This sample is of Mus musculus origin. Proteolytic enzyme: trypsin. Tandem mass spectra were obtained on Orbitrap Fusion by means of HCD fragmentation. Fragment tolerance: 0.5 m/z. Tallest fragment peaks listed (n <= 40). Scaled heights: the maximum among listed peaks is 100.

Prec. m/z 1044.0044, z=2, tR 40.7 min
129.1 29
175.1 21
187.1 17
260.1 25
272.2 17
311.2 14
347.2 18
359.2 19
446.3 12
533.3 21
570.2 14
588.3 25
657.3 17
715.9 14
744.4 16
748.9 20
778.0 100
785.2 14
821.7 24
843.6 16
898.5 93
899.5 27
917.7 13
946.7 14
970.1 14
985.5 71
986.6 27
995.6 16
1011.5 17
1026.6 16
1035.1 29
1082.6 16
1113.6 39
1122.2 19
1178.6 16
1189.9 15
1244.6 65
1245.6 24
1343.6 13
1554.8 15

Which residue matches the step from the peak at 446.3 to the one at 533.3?
Observed 87.0, residue mass 87.0, matched to serine (S).

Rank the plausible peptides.
- SVMQSPGGVMQSPGGVTQSPR	99%

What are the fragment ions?
175.1: y1, 187.1: b2, 272.2: y2, 359.2: y3, 446.3: b4, 533.3: b5, 588.3: y5, 744.4: b8 or y7, 778.0: y16++, 821.7: y17++, 843.6: b9, 898.5: y9, 899.5: y9 13C, 985.5: y10, 986.6: y10 13C, 1035.1: prec-H2O++, 1113.6: y11, 1244.6: y12, 1245.6: y12 13C, 1343.6: b14, 1554.8: y16

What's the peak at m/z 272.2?
m/z 272.2, ion y2, the last 2 residues (PR), charge 1+.

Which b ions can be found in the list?
b2, b4, b5, b9 and b14.

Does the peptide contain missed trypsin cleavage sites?
None present.